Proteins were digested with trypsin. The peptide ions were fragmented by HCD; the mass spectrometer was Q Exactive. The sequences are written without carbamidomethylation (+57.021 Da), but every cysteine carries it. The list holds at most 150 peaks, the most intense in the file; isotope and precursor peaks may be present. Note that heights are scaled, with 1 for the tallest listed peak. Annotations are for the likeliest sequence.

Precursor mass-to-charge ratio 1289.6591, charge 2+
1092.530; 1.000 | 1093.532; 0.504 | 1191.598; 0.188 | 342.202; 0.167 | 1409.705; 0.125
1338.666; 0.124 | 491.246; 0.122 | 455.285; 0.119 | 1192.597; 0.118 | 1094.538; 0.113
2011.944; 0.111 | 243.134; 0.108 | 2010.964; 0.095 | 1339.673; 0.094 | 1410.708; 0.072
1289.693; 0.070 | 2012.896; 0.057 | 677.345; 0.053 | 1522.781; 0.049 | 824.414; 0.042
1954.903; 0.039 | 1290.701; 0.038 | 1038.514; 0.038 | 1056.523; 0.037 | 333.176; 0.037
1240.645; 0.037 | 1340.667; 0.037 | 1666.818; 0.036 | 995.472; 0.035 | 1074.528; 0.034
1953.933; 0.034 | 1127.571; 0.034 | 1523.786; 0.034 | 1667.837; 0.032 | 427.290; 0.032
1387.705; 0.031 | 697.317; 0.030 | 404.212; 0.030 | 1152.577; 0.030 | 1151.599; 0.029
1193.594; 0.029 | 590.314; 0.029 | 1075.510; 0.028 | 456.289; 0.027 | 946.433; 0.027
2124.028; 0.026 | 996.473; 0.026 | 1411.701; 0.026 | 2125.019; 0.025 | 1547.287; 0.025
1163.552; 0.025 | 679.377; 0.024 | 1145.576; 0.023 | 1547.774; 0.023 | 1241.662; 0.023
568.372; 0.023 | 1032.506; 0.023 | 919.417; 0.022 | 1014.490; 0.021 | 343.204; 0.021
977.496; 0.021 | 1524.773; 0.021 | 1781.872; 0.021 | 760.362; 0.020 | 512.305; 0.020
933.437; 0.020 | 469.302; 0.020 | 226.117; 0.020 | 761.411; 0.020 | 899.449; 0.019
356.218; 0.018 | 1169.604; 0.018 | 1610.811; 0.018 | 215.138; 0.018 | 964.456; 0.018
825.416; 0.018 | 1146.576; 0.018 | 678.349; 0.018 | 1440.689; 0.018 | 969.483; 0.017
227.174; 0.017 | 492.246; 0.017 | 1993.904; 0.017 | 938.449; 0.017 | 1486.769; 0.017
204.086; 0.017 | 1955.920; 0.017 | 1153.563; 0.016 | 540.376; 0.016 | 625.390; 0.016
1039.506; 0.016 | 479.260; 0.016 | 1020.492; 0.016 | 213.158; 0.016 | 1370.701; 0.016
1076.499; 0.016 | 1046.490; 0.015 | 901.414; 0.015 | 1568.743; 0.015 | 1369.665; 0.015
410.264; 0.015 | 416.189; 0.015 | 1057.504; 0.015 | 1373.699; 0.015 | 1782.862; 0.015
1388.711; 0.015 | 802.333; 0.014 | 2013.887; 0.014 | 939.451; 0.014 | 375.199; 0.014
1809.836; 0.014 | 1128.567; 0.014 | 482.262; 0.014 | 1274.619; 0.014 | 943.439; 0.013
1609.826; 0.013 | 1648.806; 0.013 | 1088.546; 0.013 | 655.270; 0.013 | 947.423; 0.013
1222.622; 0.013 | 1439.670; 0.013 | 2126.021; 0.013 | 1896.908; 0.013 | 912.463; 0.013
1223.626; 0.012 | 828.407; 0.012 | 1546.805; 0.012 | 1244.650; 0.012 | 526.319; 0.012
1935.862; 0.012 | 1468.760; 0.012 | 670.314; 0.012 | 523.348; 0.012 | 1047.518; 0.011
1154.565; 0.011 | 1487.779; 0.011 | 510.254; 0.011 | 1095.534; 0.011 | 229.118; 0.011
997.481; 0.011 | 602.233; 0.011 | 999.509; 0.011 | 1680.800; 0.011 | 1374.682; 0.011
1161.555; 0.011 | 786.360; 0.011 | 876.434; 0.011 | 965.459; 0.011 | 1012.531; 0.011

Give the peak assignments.
y(11) (1092.530) | y(11) M+1 (1093.532) | y(12) (1191.598) | b(3) (342.202) | y(14) (1409.705) | y(13) (1338.666) | y(5) (491.246) | b(4) (455.285) | y(12) M+1 (1192.597) | y(11) M+2 (1094.538) | b(2) (243.134) | y(13) M+1 (1339.673) | y(14) M+1 (1410.708) | y(7) (677.345) | y(15) (1522.781) | y(8) (824.414) | b(11)-H2O (1038.514) | b(11) (1056.523) | y(3) (333.176) | b(13) (1240.645) | y(13) M+2 (1340.667) | y(10) (995.472) | y(11)-H2O (1074.528) | y(20) (1953.933) | y(15) M+1 (1523.786) | a(4) (427.290) | b(14) (1387.705) | y(4) (404.212) | b(12)-H2O (1151.599) | y(12) M+2 (1193.594) | y(6) (590.314) | y(11)-NH3 (1075.510) | b(4) M+1 (456.289) | y(22) (2124.028) | y(10) M+1 (996.473) | y(14) M+2 (1411.701) | y(22) M+1 (2125.019) | b(5) (568.372) | b(3) M+1 (343.204) | b(12) (1169.604) | a(2) (215.138) | y(8) M+1 (825.416) | y(7) M+1 (678.349) | internal LL (227.174) | y(5) M+1 (492.246) | y(21)-NH3 (1993.904) | y(9) (938.449) | b(15) (1486.769) | a(5) (540.376) | b(6) (625.390) | internal VL (213.158) | b(14) M+1 (1388.711) | y(9) M+1 (939.451) | b(13)-H2O (1222.622) | y(22) M+2 (2126.021) | b(13)-H2O M+1 (1223.626) | b(15)-H2O (1468.760) | b(15) M+1 (1487.779) | y(11) M+3 (1095.534) | internal EV (229.118) | y(10) M+2 (997.481) | b(10) (999.509) | y(18)²⁺ (876.434)

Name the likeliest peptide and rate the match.
IEVLLGSDDGGLAFVPGNFSVSAGEK
Match confidence: 0.99

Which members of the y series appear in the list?
y3, y4, y5, y6, y7, y8, y9, y10, y11, y12, y13, y14, y15, y18, y20 and y22.